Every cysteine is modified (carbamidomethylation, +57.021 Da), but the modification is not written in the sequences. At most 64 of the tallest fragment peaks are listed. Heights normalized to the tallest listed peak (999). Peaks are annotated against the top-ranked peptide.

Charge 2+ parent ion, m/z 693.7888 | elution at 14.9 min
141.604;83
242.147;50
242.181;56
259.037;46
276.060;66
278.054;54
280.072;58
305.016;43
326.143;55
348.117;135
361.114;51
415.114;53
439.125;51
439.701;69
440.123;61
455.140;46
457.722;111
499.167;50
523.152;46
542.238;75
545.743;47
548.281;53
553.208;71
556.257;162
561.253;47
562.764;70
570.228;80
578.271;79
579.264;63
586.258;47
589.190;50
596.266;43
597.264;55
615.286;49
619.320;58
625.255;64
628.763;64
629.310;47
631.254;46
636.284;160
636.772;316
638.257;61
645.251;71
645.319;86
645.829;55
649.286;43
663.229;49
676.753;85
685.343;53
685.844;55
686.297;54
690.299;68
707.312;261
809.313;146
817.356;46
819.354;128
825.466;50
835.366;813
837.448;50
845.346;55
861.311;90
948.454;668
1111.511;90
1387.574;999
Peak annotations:
578.271  y4
707.312  y5
835.366  y6
948.454  y7
1111.511  y8
556.257  y8^2
636.284  y9^2
276.060  b2
439.125  b3
809.313  b6
561.253  y4-NH3
690.299  y5-NH3
817.356  y6-H2O
663.229  b5-NH3
Interpretation: DCYLQECDKR - 80%; else DCYIQECDKR - 15%
Precursor neutral mass: 1385.563 Da

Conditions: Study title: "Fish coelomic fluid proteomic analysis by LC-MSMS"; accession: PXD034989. The study characterises the proteome of rainbow trout coelomic fluid and looks for proteins that explain why salmonid eggs stay viable after ovulation. Coelomic fluid from three salmonid species was compared with ovarian fluid from non-salmonid fishes. Rainbow trout coelomic fluid was also fractionated by gel filtration and anion exchange, and the fractions that preserved egg viability were analysed. Protease: trypsin. The mass spectrometer was timsTOF Pro.